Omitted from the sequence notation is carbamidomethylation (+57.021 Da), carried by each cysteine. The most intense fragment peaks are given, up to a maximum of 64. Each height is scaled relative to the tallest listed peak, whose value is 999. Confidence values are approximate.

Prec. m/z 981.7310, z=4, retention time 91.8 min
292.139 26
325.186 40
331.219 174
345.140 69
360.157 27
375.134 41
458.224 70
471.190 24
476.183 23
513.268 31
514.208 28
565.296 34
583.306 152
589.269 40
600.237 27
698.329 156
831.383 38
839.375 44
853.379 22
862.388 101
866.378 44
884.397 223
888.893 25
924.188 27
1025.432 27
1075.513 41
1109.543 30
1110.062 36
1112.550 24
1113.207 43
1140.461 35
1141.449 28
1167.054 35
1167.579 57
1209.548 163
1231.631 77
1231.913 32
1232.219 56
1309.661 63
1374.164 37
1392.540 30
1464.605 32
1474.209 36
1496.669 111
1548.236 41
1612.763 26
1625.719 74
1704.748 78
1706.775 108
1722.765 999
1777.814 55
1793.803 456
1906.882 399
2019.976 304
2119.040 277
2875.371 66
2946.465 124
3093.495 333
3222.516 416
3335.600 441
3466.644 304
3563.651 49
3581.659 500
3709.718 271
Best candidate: LTQDMLEFAEEGVKDVVILAPETGEPLDADDHDRR
Certainty: 99%
Next best: none in contention
Modifications: none | Molecular formula: C168H267N45O61S | Calculated monoisotopic mass: 3922.8895 Da | Explained intensity: 86% | Bonds covered: 22 of 34 | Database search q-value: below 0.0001 | Protein match: Xylosidase/arabinosidase (SMACR_06817, A0A8S8ZLJ4) | Position in protein: 192-226 | Observed mass: 3922.895 Da | Order not shown by the fragments: L1-T2, E10-K14, T23-E25, P26-D28, A29-D30, H32-D33
Fragment assignments: 325.186 is b(3)-H2O; 331.219 is y(2); 345.140 is internal TQD; 360.157 is internal DML; 375.134 is internal QDM; 458.224 is b(4); 476.183 is internal TQDM; 565.296 is y(4)-H2O; 583.306 is y(4); 589.269 is b(5); 698.329 is y(5); 831.383 is b(7); 853.379 is y(15)-NH3²⁺; 866.378 is y(7)-H2O; 884.397 is y(7); 888.893 is y(16)-NH3²⁺; 1109.543 is y(20)²⁺; 1112.550 is y(30)³⁺; 1167.054 is y(21)²⁺; 1209.548 is y(10); 1496.669 is y(13); 1625.719 is y(14); 1704.748 is y(15)-H2O; 1706.775 is b(15); 1722.765 is y(15); 1793.803 is y(16); 1906.882 is y(17); 2019.976 is y(18); 2119.040 is y(19); 2875.371 is y(26); 2946.465 is y(27); 3093.495 is y(28); 3222.516 is y(29); 3335.600 is y(30); 3466.644 is y(31); 3563.651 is y(32)-H2O; 3581.659 is y(32); 3709.718 is y(33)

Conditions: Source species: Sordaria macrospora. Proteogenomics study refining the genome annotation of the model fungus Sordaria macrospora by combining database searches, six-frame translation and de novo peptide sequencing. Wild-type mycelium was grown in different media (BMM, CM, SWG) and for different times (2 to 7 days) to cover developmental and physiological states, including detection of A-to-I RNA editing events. Sample conditions: strain: R19027 (wild type); genotype: wild type; genome: PRJNA391581; material: mycelium; time: 7 days; medium: BMM liquid medium; method: trypsin digestion, pH 8. Enzyme: trypsin.